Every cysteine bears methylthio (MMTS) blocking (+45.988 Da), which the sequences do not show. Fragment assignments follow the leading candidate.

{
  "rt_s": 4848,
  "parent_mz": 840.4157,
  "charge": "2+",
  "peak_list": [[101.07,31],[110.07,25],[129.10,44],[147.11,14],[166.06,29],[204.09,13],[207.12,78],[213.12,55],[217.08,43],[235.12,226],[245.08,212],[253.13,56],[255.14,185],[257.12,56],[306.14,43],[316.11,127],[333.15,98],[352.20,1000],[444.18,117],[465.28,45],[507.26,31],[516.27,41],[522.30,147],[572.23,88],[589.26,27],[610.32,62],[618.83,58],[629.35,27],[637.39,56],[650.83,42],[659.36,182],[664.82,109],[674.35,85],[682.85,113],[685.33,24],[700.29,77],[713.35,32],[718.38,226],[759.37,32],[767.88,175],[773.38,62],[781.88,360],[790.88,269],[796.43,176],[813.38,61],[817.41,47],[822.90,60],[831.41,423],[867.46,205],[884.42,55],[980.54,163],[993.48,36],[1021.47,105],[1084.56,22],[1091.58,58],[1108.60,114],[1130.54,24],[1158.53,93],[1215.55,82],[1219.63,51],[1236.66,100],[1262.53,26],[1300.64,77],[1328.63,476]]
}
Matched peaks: 101.07 is immonium Q, 110.07 is immonium H, 207.12 is int(PH-CO), 217.08 is a2, 235.12 is int(PH), 245.08 is b2, 255.14 is y2, 257.12 is int(QQ), 316.11 is b3, 352.20 is y3, 444.18 is b4, 465.28 is y4, 522.30 is y5, 572.23 is b5, 610.32 is y11-NH3++, 618.83 is y11++, 659.36 is y6, 664.82 is b12++, 674.35 is y12-NH3++, 700.29 is b6, 713.35 is b13++, 718.38 is y13++, 781.88 is b14++, 796.43 is y7, 813.38 is b7, 831.41 is prec-H2O++, 867.46 is y8, 884.42 is b8, 980.54 is y9, 993.48 is a9, 1021.47 is b9, 1091.58 is y10-NH3, 1108.60 is y10, 1130.54 is a10, 1158.53 is b10, 1215.55 is b11, 1219.63 is y11-NH3, 1236.66 is y11, 1300.64 is a12, 1328.63 is b12
Peptide: DEAQQQLAHHGLPHV (99%)
Chemical formula: C72H110N24O23 | Cleavages seen: 13 of 14 | From protein: Myoglobin-1 (myb-1, G3C8V8) | Protein positions: 162-176 | Protein's organism: Heligmosomoides polygyrus | Observed mass: 1678.817 Da | Stretches of unproven order: D1-E2

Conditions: Sample origin: Heligmosomoides polygyrus bakeri. Experimental condition: material: excretory-secretory products; time: L4 stage (6 days post infection). enzyme=trypsin. What were the spectra measured on? LTQ Orbitrap Elite.